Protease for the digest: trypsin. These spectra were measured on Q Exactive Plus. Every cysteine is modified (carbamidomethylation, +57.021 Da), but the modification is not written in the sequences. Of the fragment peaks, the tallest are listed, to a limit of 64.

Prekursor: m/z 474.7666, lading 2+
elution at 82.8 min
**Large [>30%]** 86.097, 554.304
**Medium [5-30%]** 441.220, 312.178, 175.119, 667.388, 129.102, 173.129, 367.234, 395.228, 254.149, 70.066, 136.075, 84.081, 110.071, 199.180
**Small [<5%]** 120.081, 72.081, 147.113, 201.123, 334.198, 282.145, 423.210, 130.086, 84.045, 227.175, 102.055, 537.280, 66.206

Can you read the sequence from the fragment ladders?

Neutral precursor mass: 947.519 Da, from m/z 474.7666 at charge 2+.

y ions read from the C-terminal end; the starting point is water plus a proton (19.018):
y1 175.119: +156.101 = R
y2 312.178: +137.059 = H
y3 441.220: +129.042 = E
y4 554.304: +113.084 = L/I
y5 667.388: +113.084 = L/I
Beyond the last y ion, up to the whole peptide (MH+): 281.14 = residues left unassigned

From the N-terminus, the b series, with one proton (1.007) as its origin:
b? 282.145: +281.138 = residues left unassigned
b? 395.228: +113.083 = L/I

The steps fix <gap 281.138>LLEHR, where a mass stands for residues that they leave open. L stands for leucine or isoleucine, which have the same mass.

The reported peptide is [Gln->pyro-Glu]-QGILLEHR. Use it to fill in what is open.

- [Gln->pyro-Glu]-QGI: calculated 281.138, observed 281.138
Peptide mass: 947.519 Da (calculated).

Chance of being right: 0.99
Assigned peaks: a1 (84.05); L/I immonium (86.10); E immonium (102.06); H immonium (110.07); y1 (175.12); int(IL-CO) (199.18); int(IL) (227.18); a3 (254.15); b3 (282.15); y2 (312.18); y5^2 (334.20); a4 (367.23); b4 (395.23); y3-H2O (423.21); y3 (441.22); y4-NH3 (537.28); y4 (554.30); y5 (667.39)